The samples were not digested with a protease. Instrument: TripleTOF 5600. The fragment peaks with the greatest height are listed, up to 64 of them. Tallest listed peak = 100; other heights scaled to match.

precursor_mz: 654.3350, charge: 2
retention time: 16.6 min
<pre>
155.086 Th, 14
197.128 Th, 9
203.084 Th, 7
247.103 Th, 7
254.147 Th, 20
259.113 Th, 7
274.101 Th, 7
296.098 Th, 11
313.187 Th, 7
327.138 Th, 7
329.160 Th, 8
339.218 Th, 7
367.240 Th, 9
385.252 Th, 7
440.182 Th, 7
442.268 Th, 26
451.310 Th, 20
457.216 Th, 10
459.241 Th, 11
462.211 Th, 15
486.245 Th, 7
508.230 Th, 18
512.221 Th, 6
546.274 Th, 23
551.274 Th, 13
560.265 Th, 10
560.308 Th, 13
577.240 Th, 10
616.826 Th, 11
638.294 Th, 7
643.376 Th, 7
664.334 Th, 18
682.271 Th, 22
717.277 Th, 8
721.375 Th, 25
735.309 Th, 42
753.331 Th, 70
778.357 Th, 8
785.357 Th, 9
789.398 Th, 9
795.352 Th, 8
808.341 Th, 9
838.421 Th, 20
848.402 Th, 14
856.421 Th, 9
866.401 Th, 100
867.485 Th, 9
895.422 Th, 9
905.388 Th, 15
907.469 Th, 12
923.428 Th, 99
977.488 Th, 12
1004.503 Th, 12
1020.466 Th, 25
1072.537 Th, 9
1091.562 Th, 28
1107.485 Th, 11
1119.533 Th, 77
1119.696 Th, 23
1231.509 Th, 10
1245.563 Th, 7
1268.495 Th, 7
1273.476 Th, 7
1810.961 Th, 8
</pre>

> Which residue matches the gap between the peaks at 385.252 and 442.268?
Gap 57.016: glycine (G), residue mass 57.021.

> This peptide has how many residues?
Number of residues: 14.

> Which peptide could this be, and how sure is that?
DSPAHSSAIGPVIG
Conf.: secure

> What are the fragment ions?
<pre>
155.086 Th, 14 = n/a
197.128 Th, 9 = internal PV
203.084 Th, 7 = n/a
247.103 Th, 7 = n/a
254.147 Th, 20 = n/a
259.113 Th, 7 = n/a
274.101 Th, 7 = n/a
296.098 Th, 11 = n/a
313.187 Th, 7 = n/a
327.138 Th, 7 = n/a
329.160 Th, 8 = n/a
339.218 Th, 7 = n/a
367.240 Th, 9 = n/a
385.252 Th, 7 = y4
440.182 Th, 7 = n/a
442.268 Th, 26 = y5
451.310 Th, 20 = n/a
457.216 Th, 10 = n/a
459.241 Th, 11 = n/a
462.211 Th, 15 = b10^2
486.245 Th, 7 = n/a
508.230 Th, 18 = n/a
512.221 Th, 6 = n/a
546.274 Th, 23 = n/a
551.274 Th, 13 = b12-H2O^2
560.265 Th, 10 = b12^2
560.308 Th, 13 = n/a
577.240 Th, 10 = b6-H2O
616.826 Th, 11 = b13^2
638.294 Th, 7 = n/a
643.376 Th, 7 = n/a
664.334 Th, 18 = n/a
682.271 Th, 22 = b7
717.277 Th, 8 = n/a
721.375 Th, 25 = n/a
735.309 Th, 42 = b8-H2O
753.331 Th, 70 = b8
778.357 Th, 8 = n/a
785.357 Th, 9 = n/a
789.398 Th, 9 = n/a
795.352 Th, 8 = n/a
808.341 Th, 9 = n/a
838.421 Th, 20 = n/a
848.402 Th, 14 = b9-H2O
856.421 Th, 9 = n/a
866.401 Th, 100 = b9
867.485 Th, 9 = n/a
895.422 Th, 9 = a10
905.388 Th, 15 = n/a
907.469 Th, 12 = n/a
923.428 Th, 99 = b10
977.488 Th, 12 = n/a
1004.503 Th, 12 = n/a
1020.466 Th, 25 = b11
1072.537 Th, 9 = n/a
1091.562 Th, 28 = n/a
1107.485 Th, 11 = n/a
1119.533 Th, 77 = b12
1119.696 Th, 23 = n/a
1231.509 Th, 10 = n/a
1245.563 Th, 7 = n/a
1268.495 Th, 7 = n/a
1273.476 Th, 7 = n/a
1810.961 Th, 8 = n/a
</pre>

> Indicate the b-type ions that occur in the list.
b7, b8, b9, b10, b11, b12 and b13.